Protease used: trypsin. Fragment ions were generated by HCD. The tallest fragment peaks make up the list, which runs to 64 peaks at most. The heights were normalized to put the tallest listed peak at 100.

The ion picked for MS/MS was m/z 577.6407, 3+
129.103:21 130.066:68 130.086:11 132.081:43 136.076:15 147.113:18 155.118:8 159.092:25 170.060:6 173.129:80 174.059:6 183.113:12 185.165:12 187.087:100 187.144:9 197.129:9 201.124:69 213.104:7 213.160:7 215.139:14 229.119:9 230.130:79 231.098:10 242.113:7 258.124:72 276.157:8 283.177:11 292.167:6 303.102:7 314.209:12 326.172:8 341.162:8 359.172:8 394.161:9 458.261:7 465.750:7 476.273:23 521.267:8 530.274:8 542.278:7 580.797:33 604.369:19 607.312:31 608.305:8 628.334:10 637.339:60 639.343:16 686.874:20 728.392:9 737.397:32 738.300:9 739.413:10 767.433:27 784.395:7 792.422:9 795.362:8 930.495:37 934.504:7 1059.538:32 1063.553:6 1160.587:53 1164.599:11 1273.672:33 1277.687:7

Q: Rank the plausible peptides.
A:
- AWTVLTEYYKSLEK: 0.99

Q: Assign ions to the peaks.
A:
129.103 y1-H2O
130.086 y1-NH3
136.076 imm. Y
147.113 y1
159.092 imm. W
173.129 internal-TV-CO
183.113 internal-TV-H2O
185.165 internal-VL-CO
187.144 internal-LT-CO
197.129 internal-LT-H2O
201.124 internal-TV
213.160 internal-VL
215.139 internal-LT
230.130 a2
231.098 internal-TE
258.124 b2
276.157 y2
292.167 internal-YK
314.209 internal-TVL
341.162 b3-H2O
359.172 b3
394.161 internal-TEY
458.261 y4-H2O
465.750 y7 2+
476.273 y4
521.267 y8-H2O 2+
530.274 y8 2+
580.797 y9 2+
604.369 y5
637.339 y10 2+
686.874 y11 2+
737.397 y12 2+
767.433 y6
784.395 b13-NH3 2+
930.495 y7
1059.538 y8
1160.587 y9
1273.672 y10

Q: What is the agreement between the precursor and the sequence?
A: We calculate m/z 577.6382, so the error is +4.4 ppm.